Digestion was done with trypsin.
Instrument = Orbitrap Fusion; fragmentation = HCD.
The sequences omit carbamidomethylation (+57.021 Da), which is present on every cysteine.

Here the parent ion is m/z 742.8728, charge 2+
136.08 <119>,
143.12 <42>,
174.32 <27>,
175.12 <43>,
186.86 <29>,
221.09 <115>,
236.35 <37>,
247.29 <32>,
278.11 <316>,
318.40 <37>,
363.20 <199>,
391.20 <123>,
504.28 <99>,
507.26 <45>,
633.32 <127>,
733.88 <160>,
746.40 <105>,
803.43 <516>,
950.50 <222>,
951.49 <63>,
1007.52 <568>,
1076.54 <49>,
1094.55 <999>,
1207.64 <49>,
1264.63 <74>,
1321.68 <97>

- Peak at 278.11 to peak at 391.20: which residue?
  With a residue mass of 113.08, leucine or isoleucine (L/I) matches the gap of 113.09.

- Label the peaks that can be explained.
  [(136.08, "imm. Y"), (175.12, "y1"), (221.09, "b2"), (278.11, "b3"), (363.20, "a4"), (391.20, "b4"), (504.28, "y4"), (633.32, "y5"), (733.88, "p-H2O²⁺"), (746.40, "y6"), (803.43, "y7"), (950.50, "y8"), (1007.52, "y9"), (1076.54, "b11-H2O"), (1094.55, "b11"), (1207.64, "y11"), (1264.63, "y12"), (1321.68, "y13")]

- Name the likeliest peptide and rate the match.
  YGGLSGFGLEISER, probability 0.99

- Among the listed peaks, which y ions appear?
  y1, y4, y5, y6, y7, y8, y9, y11, y12 and y13.